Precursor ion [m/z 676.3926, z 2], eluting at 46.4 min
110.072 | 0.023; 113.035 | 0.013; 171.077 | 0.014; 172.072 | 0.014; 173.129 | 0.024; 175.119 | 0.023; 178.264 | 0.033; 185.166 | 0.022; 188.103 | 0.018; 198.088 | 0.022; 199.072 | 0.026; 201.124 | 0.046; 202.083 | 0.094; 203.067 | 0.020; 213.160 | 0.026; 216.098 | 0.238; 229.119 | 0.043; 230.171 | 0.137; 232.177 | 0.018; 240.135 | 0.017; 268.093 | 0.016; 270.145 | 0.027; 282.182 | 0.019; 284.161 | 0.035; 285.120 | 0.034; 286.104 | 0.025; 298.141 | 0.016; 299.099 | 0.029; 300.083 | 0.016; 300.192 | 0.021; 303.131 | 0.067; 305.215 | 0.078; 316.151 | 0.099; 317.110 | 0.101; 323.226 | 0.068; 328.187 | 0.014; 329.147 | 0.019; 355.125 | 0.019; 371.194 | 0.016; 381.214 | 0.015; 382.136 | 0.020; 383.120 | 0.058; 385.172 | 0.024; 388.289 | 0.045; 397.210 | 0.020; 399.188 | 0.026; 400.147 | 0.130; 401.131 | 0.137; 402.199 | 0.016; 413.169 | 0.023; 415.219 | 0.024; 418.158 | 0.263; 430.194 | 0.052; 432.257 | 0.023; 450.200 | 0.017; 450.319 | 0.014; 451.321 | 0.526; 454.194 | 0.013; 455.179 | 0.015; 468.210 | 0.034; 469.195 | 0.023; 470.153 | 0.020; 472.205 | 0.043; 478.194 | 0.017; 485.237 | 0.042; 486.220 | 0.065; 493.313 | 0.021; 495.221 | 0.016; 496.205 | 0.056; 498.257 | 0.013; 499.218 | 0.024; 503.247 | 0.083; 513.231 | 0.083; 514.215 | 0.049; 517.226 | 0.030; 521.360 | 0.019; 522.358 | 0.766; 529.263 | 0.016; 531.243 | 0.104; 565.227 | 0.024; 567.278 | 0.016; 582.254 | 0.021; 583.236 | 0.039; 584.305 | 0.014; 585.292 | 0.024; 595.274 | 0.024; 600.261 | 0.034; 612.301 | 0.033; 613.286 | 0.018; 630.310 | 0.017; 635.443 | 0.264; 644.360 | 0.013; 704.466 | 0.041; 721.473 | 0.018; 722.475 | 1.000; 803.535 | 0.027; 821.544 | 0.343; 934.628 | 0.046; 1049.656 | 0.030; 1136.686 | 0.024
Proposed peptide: TNSDLVSLAK[+304.2071] 99%
Modified residues: a TMTpro tag on K10
Molecular formula: C52[13C]7H103N13[15N]2O20
Theoretical neutral mass: 1350.7679 Da
Matched intensity: 77%
Bond coverage: 8 of 9
From protein: Carbonyl reductase [NADPH] 2 (Cbr2, P08074)
Order not fixed by the main ion series: T1-N2
Explained peaks: int(SL-CO) at 173.129, int(LV-CO) at 185.166, a2 at 188.103, b2-H2O at 198.088, b2-NH3 at 199.072, int(SL) at 201.124, int(NS) at 202.083, int(SD) at 203.067, int(LV) at 213.160, b2 at 216.098, int(DL) at 229.119, int(LVS-H2O) at 282.182, b3-H2O at 285.120, b3-NH3 at 286.104, int(SDL-H2O) at 298.141, int(NSD-H2O) at 299.099, int(LVS) at 300.192, b3 at 303.131, tag ion at 305.215, int(SDL) at 316.151, int(NSD) at 317.110, int(DLV) at 328.187, b4-H2O at 400.147, b4-NH3 at 401.131, int(SDLV) at 415.219, b4 at 418.158, int(NSDL) at 430.194, y1 at 451.321, a5 at 503.247, b5-H2O at 513.231, b5-NH3 at 514.215, y2 at 522.358, b5 at 531.243, b6-H2O at 612.301, b6-NH3 at 613.286, b6 at 630.310, y3 at 635.443, y4-H2O at 704.466, y4 at 722.475, y5-H2O at 803.535, y5 at 821.544, y6 at 934.628, y7 at 1049.656, y8 at 1136.686

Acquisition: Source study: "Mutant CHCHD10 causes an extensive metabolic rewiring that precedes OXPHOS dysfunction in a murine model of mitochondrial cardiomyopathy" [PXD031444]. Sample from Mus musculus. Experimental condition: material: heart. Digestion of the proteins employed trypsin. Acquired on Orbitrap Fusion Lumos with HCD.